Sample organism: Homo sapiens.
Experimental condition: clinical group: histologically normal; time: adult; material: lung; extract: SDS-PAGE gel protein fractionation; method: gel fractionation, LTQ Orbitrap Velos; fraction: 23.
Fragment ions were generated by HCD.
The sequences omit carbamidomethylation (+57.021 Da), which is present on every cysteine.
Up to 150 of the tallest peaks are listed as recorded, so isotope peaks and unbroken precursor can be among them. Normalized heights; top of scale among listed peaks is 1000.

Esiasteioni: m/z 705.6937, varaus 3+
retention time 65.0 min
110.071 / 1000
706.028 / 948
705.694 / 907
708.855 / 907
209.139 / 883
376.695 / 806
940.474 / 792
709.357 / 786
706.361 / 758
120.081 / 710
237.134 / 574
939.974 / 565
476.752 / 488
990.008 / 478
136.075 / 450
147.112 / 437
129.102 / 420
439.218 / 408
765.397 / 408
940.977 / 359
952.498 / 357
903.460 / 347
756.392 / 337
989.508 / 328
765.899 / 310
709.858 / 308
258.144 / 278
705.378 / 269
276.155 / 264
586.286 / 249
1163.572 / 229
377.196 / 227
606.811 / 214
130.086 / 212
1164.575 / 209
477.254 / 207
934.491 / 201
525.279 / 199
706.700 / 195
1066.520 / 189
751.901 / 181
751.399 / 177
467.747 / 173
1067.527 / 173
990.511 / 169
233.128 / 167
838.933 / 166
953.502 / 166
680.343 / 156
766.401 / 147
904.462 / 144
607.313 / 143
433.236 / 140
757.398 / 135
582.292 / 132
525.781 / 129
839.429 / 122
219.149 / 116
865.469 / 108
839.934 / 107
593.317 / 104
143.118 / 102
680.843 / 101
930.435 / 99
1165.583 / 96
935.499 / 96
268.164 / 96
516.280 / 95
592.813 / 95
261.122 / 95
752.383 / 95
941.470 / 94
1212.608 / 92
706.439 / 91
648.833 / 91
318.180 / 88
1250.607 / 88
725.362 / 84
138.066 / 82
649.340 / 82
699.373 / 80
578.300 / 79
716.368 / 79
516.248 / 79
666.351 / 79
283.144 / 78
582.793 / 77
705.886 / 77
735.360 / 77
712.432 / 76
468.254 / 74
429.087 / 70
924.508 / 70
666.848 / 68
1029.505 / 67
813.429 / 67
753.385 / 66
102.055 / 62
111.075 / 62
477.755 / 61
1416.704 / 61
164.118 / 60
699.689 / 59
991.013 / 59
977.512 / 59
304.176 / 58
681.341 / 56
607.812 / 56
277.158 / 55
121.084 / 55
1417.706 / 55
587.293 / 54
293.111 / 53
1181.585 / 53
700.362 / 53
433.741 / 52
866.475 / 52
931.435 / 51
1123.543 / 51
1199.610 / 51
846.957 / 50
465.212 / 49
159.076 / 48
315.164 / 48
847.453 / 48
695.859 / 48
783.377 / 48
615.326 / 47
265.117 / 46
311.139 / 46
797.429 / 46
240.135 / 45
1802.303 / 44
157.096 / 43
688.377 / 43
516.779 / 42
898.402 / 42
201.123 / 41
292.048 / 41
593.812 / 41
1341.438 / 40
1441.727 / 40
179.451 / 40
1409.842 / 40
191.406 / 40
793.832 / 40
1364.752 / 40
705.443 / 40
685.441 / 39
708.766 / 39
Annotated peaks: imm(E) = 102.055; imm(H) = 110.071; imm(H) 13C = 111.075; imm(F) = 120.081; imm(F) 13C = 121.084; y(1)-H2O = 129.102; y(1)-NH3 = 130.086; imm(Y) = 136.075; y(1) = 147.112; int. IS = 201.123; a(2) = 209.139; int. PY-CO = 233.128; b(2) = 237.134; y(2)-H2O = 258.144; int. PY = 261.122; int. YE-CO = 265.117; y(2) = 276.155; y(2) 13C = 277.158; int. YF-CO = 283.144; int. YE = 293.111; int. FR = 304.176; int. YF = 311.139; int. FGL = 318.180; b(6)²⁺ = 376.695; b(6)²⁺ 13C = 377.196; b(7)²⁺ = 433.236; b(7)²⁺ 13C = 433.741; y(3) = 439.218; int. PYFG = 465.212; b(8)-H2O²⁺ = 467.747; b(8)²⁺ = 476.752; b(8)²⁺ 13C = 477.254; b(8)²⁺ 13C2 = 477.755; b(9)²⁺ = 525.279; b(9)²⁺ 13C = 525.781; int. PYFGL = 578.300; y(9)²⁺ = 582.292; y(9)²⁺ 13C = 582.793; y(4) = 586.286; y(4) 13C = 587.293; b(10)²⁺ = 606.811; b(10)²⁺ 13C = 607.313; b(10)²⁺ 13C2 = 607.812; b(11)²⁺ = 680.343; b(11)²⁺ 13C = 680.843; b(11)²⁺ 13C2 = 681.341; y(5) = 699.373; prec-H2O³⁺ = 699.689; prec³⁺ = 705.694; prec³⁺ 13C = 706.028; prec³⁺ 13C2 = 706.361; prec³⁺ 13C3 = 706.700; b(12)²⁺ = 708.855; b(12)²⁺ 13C = 709.357; b(12)²⁺ 13C2 = 709.858; int. PYFGLF = 725.362; b(6)-NH3 = 735.360; b(6) = 752.383; b(6) 13C = 753.385; y(6) = 756.392; y(6) 13C = 757.398; b(13)²⁺ = 765.397; b(13)²⁺ 13C = 765.899; b(13)²⁺ 13C2 = 766.401; b(14)²⁺ = 838.933; b(14)²⁺ 13C = 839.429; b(14)²⁺ 13C2 = 839.934; b(7) = 865.469; b(7) 13C = 866.475; y(7) = 903.460; y(7) 13C = 904.462; a(8) = 924.508; b(8)-H2O = 934.491; b(8)-H2O 13C = 935.499; y(15)²⁺ = 939.974; y(15)²⁺ 13C = 940.474; y(15)²⁺ 13C2 = 940.977; y(15)²⁺ 13C3 = 941.470; b(8) = 952.498; b(8) 13C = 953.502; y(16)²⁺ = 989.508; y(16)²⁺ 13C = 990.008; y(16)²⁺ 13C2 = 990.511; y(16)²⁺ 13C3 = 991.013; y(8) = 1066.520; y(8) 13C = 1067.527; y(9) = 1163.572; y(9) 13C = 1164.575; y(9) 13C2 = 1165.583; b(10) = 1212.608; y(10) = 1250.607; b(12) = 1416.704; b(12) 13C = 1417.706
Sequence: HVFRPDISPYFGLFYEK [99%]
PTMs: none
Elemental formula: C104H143N23O25
Calculated mass: 2114.0625 Da
Intensity explained: 85%
Source protein: Lysosome membrane protein 2 (SCARB2, Q14108)
Residues: 189-205
Protein's organism: Homo sapiens
Measured neutral mass: 2114.059 Da